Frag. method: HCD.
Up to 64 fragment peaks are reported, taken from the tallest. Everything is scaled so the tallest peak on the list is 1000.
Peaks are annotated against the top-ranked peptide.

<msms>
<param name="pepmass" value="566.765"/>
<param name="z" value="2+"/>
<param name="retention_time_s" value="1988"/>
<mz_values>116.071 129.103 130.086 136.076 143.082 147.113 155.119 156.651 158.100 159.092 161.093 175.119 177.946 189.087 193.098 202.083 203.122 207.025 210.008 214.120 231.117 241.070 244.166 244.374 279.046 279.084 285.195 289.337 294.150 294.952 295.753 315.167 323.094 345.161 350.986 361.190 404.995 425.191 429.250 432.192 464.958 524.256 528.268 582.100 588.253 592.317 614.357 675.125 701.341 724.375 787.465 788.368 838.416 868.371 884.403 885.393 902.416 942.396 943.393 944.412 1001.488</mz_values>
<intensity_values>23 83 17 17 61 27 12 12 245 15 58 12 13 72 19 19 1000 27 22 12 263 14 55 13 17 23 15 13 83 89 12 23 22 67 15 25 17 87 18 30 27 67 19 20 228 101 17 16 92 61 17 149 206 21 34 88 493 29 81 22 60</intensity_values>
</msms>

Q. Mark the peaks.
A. y1 +K 147.113, y2 +M(+15.99) 294.150, y3 +M 425.191, y4 +Y 588.253, y5 +L 701.341, y6 +S 788.368, y7 +N 902.416, y8 +V 1001.488, b2 +MV 231.117, b3 +N 345.161, b4 +S 432.192, y1-H2O 129.103, y1-NH3 130.086, y3-CH4SO 361.190, y4-CH4SO 524.256, y6-CH4SO 724.375, y7-CH4SO 838.416, y7-H2O 884.403, y7-NH3 885.393, a2 203.122, int. NS 202.083, int. VN 214.120, int. MM(+15.99) 279.084, int. NSL 315.167, immonium Y 136.076

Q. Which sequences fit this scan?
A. MVNSLYMM(+15.99)K
Conf.: probable, 95%
Competing matches: none in contention

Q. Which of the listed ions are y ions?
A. y1, y2, y3, y4, y5, y6, y7 and y8.

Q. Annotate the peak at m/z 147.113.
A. Peak at m/z 147.113, assigned y1: the last residue (K), charge 1+.

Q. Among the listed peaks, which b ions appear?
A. b2, b3 and b4.

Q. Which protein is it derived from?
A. Conserved oligomeric Golgi complex subunit 6 (COG6, Q9Y2V7), residues 501 to 509.